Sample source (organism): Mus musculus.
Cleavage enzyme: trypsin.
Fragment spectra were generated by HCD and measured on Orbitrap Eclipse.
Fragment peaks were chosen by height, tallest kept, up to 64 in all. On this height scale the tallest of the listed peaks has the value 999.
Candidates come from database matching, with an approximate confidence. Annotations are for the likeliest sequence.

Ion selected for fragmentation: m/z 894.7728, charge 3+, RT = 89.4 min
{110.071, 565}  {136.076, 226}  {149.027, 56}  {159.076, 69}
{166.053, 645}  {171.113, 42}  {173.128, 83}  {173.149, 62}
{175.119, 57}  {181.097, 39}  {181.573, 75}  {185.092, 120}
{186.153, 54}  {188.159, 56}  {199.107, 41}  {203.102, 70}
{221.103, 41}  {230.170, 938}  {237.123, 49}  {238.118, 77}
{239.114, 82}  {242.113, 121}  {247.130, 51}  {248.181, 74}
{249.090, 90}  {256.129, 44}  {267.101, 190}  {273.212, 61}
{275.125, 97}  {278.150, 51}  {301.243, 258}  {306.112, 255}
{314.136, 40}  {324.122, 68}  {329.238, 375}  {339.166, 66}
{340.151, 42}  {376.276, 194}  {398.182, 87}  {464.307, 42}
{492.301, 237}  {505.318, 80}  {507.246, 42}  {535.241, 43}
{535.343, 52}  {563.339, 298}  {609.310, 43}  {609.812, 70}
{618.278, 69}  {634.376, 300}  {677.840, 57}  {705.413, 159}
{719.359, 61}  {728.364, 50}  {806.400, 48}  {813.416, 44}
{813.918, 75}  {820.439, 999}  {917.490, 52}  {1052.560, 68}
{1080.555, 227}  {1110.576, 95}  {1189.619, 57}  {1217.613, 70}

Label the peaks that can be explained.
ion	m/z
b6	820.439
tag ion	230.170
y1	166.053
immonium H	110.071
b1	329.238
b4	634.376
b3	563.339
a1	301.243
y3-18	306.112
b2	492.301
b8	1080.555
immonium Y	136.076
y2	267.101
b5	705.413
internal HH	275.125
y2-18	249.090
internal PYH	398.182
internal HT	239.114
internal GPT-18	238.118
b13(2+) isotope	813.918
y2-64	203.102
b9	1217.613
internal GT	159.076
y3	324.122
a8	1052.560
b11-18(2+)	719.359
b10(2+)	677.840
a9	1189.619
a3	535.343
b7	917.490
internal HH-28	247.130
b11(2+)	728.364
internal GPT	256.129
b13(2+)	813.416
b9(2+)	609.310
internal PYHH	535.241
a2	464.307
internal IG	171.113
internal PT	199.107
internal HT-18	221.103
internal PT-18	181.097

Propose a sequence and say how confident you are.
[TMT6plex]-VYAAADPYHHTIGPTATYSIGTM[Oxidation]
Estimated confidence: secure, 99%
Lower-ranked matches: -

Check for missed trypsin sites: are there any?
No missed sites.

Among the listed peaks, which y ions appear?
y1, y2 and y3.

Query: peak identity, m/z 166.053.
You are looking at y1 at m/z 166.053, which corresponds to the last residue (M), charge 1+.